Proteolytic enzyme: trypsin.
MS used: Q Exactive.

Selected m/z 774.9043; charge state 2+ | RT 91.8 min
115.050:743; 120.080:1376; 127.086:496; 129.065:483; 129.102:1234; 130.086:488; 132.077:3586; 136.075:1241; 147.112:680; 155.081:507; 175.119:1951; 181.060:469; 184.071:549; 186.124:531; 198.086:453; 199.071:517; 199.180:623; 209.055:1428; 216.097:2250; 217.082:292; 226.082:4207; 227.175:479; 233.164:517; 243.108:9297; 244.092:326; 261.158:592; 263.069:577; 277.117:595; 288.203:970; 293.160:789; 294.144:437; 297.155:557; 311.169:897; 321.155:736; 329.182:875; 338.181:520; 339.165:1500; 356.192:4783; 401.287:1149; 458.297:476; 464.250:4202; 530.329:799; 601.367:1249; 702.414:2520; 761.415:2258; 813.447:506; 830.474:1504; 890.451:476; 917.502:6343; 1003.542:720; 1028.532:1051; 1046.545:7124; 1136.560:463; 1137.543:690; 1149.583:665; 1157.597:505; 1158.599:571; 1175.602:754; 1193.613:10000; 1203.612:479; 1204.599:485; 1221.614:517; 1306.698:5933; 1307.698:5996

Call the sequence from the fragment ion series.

At charge 2+, a precursor m/z of 774.9043 gives a neutral mass of 1547.794 Da.

y-ion series, C-terminus onward, starting at 19.018 (water plus a proton):
y1 175.119: +156.101 = R
y2 288.203: +113.084 = L/I
y3 401.287: +113.084 = L/I
y4 530.329: +129.042 = E
y5 601.367: +71.038 = A
y6 702.414: +101.047 = T
y7 830.474: +128.060 = Q
y8 917.502: +87.028 = S
y9 1046.545: +129.043 = E
y10 1193.613: +147.068 = F
y11 1306.698: +113.085 = L/I
Between the last y ion and the whole peptide (MH+): 242.10 = a gap that fits N + Q (order open)

With a proton (1.007) as the starting point, the b ladder from the N-terminus reads:
b2 243.108: +242.101 = a gap that fits N + Q (order open)
b3 356.192: +113.084 = L/I

Result: [242.101]LFESQTAELLR, incomplete where a mass is shown. Mass does not tell L from I, so L stands for either.

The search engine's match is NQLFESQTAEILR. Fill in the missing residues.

The gap of 242.101 is NQ, calculated 242.102.
Total: 1547.794 Da calculated, 1547.794 Da from the precursor.

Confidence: near certain
Matched peaks:
imm F: 120.08
y(1): 175.12
int(SQ-H2O): 198.09
int(ES-H2O): 199.07
int(IL-CO): 199.18
int(SQ): 216.10
int(ES): 217.08
b(2)-NH3: 226.08
int(IL): 227.18
int(LF-CO): 233.16
b(2): 243.11
int(LF): 261.16
int(FE): 277.12
y(2): 288.20
b(3)-H2O: 338.18
b(3)-NH3: 339.17
b(3): 356.19
y(3): 401.29
y(4): 530.33
y(5): 601.37
y(6): 702.41
y(7)-NH3: 813.45
y(7): 830.47
y(8): 917.50
y(9)-H2O: 1028.53
y(9): 1046.55
y(10)-H2O: 1175.60
y(10): 1193.61
y(11): 1306.70
y(11) isotope: 1307.70